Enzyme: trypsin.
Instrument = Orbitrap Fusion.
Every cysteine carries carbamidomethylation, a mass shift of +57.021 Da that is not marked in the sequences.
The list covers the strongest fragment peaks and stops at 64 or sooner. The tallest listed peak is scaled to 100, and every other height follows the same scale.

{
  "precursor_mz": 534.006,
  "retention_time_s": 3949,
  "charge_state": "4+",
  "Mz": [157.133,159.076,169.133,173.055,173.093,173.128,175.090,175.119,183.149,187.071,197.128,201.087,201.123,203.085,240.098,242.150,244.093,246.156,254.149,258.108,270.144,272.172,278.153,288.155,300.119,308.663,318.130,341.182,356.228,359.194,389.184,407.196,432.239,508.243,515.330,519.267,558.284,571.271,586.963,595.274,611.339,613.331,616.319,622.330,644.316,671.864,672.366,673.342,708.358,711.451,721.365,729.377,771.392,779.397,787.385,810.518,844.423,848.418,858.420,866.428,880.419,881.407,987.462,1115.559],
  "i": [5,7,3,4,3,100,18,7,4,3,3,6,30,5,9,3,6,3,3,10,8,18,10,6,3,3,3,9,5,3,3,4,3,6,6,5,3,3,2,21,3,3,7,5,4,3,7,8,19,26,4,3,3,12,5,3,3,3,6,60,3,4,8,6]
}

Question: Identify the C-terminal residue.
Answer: R = arginine.

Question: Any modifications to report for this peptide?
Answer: No modification to report.

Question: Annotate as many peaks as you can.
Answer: 175.09 -> a2, 175.12 -> y1, 203.09 -> b2, 244.09 -> GDA internal, 246.16 -> y2, 308.66 -> y5^2, 432.24 -> y3, 519.27 -> y4, 558.28 -> y10^2, 586.96 -> y16^3, 613.33 -> y11-H2O^2, 616.32 -> y5, 622.33 -> y11^2, 644.32 -> y18^3, 671.86 -> y12^2, 673.34 -> y6, 729.38 -> y13^2, 771.39 -> y14-NH3^2, 787.39 -> y7, 844.42 -> y15^2, 858.42 -> y8, 987.46 -> y9, 1115.56 -> y10

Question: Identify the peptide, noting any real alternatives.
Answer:
1) AMGDAETDVKKEANGPSWAR (confidence 0.99)
Probably co-isolated: SLSALSTEMK [z=2] - 201.12 -> b2, 278.15 -> y2, 288.16 -> b3, 359.19 -> b4, 407.20 -> y3, 508.24 -> y4, 595.27 -> y5, 708.36 -> y6, 779.40 -> y7, 866.43 -> y8